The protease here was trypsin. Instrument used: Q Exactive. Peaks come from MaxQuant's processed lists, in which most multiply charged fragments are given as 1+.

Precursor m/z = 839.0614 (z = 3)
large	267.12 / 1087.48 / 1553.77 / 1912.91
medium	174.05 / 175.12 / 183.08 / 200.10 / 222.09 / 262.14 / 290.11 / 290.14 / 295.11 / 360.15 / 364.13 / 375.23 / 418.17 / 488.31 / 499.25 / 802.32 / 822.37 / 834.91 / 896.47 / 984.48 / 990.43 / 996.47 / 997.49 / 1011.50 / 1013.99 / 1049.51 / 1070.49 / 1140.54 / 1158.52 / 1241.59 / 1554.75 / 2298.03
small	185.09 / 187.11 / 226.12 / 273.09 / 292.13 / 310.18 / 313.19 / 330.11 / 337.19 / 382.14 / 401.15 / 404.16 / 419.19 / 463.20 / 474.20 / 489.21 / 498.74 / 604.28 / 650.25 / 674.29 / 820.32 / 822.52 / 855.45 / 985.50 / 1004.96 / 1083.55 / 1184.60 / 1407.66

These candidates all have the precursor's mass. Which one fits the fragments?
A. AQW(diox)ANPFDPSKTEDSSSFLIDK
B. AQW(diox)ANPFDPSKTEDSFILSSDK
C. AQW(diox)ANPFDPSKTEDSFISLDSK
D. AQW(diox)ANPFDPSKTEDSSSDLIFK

Answer: A
Matched ions (b and y): 16 for A, 14 for B, 13 for C and 13 for D.

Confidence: highly likely
Explained peaks:
183.08,b2-NH3
185.09,int PS
200.10,b2
262.14,y2
290.11,int W(diox)A
313.19,int PSK
360.15,int PFD
375.23,y3
401.15,b3-NH3
404.16,int W(diox)AN
418.17,b3
474.20,int NPFD
488.31,y4
489.21,b4
834.91,y15 2+
896.47,y8
1004.96,y18-H2O 2+
1011.50,y9
1013.99,y18 2+
1049.51,y19 2+
1140.54,y10
1158.52,y20 2+
1241.59,y11
1553.77,y14
1912.91,y17
2298.03,y20-H2O